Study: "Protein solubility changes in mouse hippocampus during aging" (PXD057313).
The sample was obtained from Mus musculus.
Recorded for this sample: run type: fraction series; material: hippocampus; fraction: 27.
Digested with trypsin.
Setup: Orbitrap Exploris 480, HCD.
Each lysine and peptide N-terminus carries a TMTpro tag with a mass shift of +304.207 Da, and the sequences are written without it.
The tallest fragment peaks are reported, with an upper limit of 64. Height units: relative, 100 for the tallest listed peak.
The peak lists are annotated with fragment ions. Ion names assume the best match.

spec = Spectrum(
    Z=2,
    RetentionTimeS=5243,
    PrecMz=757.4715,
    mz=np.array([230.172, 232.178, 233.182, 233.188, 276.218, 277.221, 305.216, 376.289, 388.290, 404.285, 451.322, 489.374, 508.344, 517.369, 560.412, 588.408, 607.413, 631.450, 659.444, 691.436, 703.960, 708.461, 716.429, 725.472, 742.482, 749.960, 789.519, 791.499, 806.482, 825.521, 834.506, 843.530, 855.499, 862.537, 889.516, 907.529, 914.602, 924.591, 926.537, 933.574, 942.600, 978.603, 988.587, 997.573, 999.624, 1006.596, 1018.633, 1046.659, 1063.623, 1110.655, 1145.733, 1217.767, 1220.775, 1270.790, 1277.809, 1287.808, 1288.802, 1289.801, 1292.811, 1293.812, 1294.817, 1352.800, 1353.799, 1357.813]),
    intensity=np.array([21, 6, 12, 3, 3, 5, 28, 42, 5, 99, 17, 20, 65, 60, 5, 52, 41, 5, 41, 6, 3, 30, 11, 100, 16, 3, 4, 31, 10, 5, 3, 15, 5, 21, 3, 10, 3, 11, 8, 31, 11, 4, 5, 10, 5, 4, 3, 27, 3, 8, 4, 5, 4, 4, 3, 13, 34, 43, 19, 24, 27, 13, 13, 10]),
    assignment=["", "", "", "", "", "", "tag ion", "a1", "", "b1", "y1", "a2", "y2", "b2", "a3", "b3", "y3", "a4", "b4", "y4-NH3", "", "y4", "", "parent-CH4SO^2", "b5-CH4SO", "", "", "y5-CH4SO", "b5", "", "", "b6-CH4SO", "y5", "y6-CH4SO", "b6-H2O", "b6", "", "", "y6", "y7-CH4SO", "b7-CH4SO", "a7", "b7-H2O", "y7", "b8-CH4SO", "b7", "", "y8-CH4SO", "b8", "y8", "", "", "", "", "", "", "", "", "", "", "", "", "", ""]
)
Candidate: VIAAM(ox)TVGK - very strong, 99%
Formula: C55[13C]14H122N12[15N]4O18S
Calculated mass: 1512.9195 Da
Share of listed intensity explained: 73%
Backbone bonds with an ion: 8 of 8
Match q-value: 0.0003
Protein match: AP-2 complex subunit beta (Ap2b1, Q9DBG3)
Protein's organism: Mus musculus
Order taken from the database: none